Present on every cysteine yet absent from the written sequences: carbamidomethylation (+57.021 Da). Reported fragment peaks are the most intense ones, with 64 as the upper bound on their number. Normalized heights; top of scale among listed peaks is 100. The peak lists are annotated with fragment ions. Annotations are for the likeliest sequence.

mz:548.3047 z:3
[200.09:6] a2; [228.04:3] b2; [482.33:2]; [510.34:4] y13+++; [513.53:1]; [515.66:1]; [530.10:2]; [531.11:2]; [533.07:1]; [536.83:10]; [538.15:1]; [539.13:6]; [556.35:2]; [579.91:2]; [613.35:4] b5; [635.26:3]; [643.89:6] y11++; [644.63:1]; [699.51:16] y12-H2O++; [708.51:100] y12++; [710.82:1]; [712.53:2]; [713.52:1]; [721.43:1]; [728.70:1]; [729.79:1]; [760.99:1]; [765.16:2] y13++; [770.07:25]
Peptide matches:
#1 NIEQQGLLTEELKK | fairly high, 90%
Calculated mass: 1641.8938 Da | Error: -0.9 ppm | Share of listed intensity explained: 68% | Bonds covered: 4 of 13 | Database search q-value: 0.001 | Species: Staphylococcus aureus | Precursor neutral mass: 1641.892 Da | Order taken from the database: G6-K14

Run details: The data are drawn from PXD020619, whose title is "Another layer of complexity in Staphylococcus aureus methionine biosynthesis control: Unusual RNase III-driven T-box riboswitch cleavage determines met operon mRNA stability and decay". The sample originates from Staphylococcus aureus subsp. aureus str. Newman. The digestion used trypsin. Fragmentation = CID. MS2 resolution: low (0.5 m/z tolerance).